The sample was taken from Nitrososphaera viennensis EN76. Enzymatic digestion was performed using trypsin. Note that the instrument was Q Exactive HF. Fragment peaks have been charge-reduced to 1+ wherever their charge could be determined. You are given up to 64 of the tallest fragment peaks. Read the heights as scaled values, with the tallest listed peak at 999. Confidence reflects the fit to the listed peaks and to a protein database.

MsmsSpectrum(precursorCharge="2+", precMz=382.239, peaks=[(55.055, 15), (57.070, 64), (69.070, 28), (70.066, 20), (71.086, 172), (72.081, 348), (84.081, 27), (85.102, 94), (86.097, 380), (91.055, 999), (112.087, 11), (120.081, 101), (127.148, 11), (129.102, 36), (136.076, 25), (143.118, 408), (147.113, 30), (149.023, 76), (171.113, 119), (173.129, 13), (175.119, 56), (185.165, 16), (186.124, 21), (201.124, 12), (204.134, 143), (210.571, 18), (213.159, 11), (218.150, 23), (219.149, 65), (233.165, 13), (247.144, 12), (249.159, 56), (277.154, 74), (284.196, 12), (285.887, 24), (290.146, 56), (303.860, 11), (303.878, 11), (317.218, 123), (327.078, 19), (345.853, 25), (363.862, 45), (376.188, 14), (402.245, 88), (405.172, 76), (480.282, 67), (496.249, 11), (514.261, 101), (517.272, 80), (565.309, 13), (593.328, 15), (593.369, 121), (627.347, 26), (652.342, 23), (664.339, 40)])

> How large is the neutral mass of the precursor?
762.463 Da, which is the difference m/z − 1.00728 multiplied by 2.

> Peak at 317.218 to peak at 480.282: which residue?
Subtraction gives 163.064, which matches the residue mass of tyrosine (Y) (163.063).

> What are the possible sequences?
AVLYIGK
Conf.: near certain, 99%

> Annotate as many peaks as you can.
mz,ion
147.113,y1
204.134,y2
317.218,y3
480.282,y4
593.369,y5
171.113,b2
284.196,b3
129.102,y1-H2O
186.124,y2-H2O
143.118,a2
72.081,imm V
84.081,imm K-NH3
86.097,imm L/I
136.076,imm Y